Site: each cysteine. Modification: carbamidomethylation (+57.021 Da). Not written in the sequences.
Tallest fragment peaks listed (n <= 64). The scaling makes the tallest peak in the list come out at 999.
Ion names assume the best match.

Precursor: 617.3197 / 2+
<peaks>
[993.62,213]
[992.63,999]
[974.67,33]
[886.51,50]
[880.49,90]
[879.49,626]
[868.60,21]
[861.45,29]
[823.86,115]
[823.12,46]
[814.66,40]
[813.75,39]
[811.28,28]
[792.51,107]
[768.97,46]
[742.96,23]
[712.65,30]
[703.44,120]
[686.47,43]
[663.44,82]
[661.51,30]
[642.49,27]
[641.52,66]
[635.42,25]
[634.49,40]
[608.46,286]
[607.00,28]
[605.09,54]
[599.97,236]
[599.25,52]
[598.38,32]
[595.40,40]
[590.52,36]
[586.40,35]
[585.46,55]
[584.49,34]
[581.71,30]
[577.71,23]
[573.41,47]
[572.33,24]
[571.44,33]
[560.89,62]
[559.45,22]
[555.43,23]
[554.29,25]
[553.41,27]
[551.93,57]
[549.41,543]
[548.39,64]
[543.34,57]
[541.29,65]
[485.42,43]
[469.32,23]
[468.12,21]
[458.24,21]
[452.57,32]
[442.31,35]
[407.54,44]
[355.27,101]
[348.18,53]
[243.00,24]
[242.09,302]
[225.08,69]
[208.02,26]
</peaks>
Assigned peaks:
m/z 348.18: y3 +SNK
m/z 548.39: y5 +SL
m/z 663.44: y6 +D
m/z 792.51: y7 +E
m/z 879.49: y8 +S
m/z 992.63: y9 +I
m/z 560.89: y10^2+ +Q
m/z 242.09: b2 +LQ
m/z 355.27: b3 +I
m/z 442.31: b4 +S
m/z 571.44: b5 +E
m/z 686.47: b6 +D
m/z 886.51: b8 +SL
m/z 861.45: y8-H2O
m/z 553.41: b5-H2O
m/z 868.60: b8-H2O
m/z 608.46: prec-H2O^2+
m/z 880.49: y8 isotope
m/z 993.62: y9 isotope
Putative peptide: LQISEDSLSNK
Conf.: near certain, 99%
Alternatives: none close
Error: +0.0 ppm
Matched intensity: 56%
Bonds covered: 7 of 10
Source protein: Monofunctional C1-tetrahydrofolate synthase, mitochondrial (Mthfd1l, Q3V3R1)
Protein's organism: Mus musculus

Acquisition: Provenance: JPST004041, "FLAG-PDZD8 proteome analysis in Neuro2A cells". The sample was prepared from Mus musculus. Digest: trypsin. The mass spectrometer used for acquisition was LTQ Orbitrap. MS2 resolution: low (0.5 m/z tolerance).